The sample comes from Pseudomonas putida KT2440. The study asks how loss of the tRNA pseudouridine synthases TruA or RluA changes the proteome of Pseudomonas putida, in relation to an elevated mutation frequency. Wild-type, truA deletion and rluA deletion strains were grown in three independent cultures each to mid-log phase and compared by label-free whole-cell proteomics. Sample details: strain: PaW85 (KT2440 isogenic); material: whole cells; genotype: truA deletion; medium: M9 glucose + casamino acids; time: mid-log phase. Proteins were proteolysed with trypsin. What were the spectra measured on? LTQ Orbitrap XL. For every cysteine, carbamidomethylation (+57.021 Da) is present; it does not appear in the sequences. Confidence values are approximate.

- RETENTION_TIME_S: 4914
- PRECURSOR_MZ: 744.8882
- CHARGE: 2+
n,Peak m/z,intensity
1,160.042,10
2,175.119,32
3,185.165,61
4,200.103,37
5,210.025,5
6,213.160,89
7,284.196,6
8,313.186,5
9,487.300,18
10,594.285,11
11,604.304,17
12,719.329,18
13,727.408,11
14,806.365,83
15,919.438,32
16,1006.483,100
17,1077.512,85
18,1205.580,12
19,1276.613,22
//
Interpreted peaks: 175.119 [y1 +R] | 604.304 [y5] | 719.329 [y6 +D] | 806.365 [y7 +S] | 919.438 [y8 +L] | 1006.483 [y9 +S] | 1077.512 [y10 +A] | 1205.580 [y11 +Q] | 1276.613 [y12 +A] | 213.160 [b2 +VL] | 284.196 [b3 +A] | 594.285 [y11-H2O^2+] | 185.165 [a2] | 200.103 [int. AQ] | 313.186 [int. LAQ]
Shortlist:
* VLAQASLSDETAQR | firm, 99%
Modifications: none; Elemental formula: C61H105N19O24; Precursor mass error: +2.6 ppm; Matched intensity: 93%; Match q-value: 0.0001; Protein's organism: Pseudomonas putida